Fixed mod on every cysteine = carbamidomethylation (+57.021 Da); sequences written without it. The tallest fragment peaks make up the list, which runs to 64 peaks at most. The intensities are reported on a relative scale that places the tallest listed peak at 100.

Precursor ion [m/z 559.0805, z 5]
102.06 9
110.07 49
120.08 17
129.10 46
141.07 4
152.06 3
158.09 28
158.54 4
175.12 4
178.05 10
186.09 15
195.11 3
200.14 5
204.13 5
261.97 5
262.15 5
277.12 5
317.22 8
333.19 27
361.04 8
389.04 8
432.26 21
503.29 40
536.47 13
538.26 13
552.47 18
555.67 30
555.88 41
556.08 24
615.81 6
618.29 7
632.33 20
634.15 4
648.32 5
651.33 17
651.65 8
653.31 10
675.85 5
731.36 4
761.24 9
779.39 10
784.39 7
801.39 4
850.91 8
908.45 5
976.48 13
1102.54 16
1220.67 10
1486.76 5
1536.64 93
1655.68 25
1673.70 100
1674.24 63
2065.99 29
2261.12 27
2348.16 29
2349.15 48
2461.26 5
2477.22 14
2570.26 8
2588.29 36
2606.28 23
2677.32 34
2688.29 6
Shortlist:
#1 NAEKSPVNHNVDHEEIAKFEAVASR: confident, 99%
Formula: C119H187N37O41
Theoretical neutral mass: 2790.3685 Da
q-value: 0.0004
Protein match: Ubiquinone biosynthesis O-methyltransferase (ubiG, Q8XE29)
Taxon: Escherichia coli
Fragment ions:
102.06  immonium E
110.07  immonium H
120.08  immonium F
158.09  a2
175.12  y1
186.09  b2
200.14  int. AK
262.15  y2
277.12  int. FE
333.19  y3
432.26  y4
503.29  y5
555.67  parent-NH3^5
555.88  parent-NH3^5 isotope
556.08  parent-NH3^5 2nd isotope
632.33  y6
651.33  y17+++
653.31  b12++
779.39  y7
801.39  y14++
976.48  y17++
1220.67  y11
1486.76  y13
2065.99  y18
2349.15  y21
2477.22  y22
2588.29  y23-H2O
2606.28  y23
2677.32  y24

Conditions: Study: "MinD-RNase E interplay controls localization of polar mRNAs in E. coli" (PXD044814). The sample was taken from Escherichia coli. Peptides were generated by digestion with trypsin. Spectrometer: Q Exactive Plus. Fragments with a clear isotope pattern were recalculated as singly charged ions.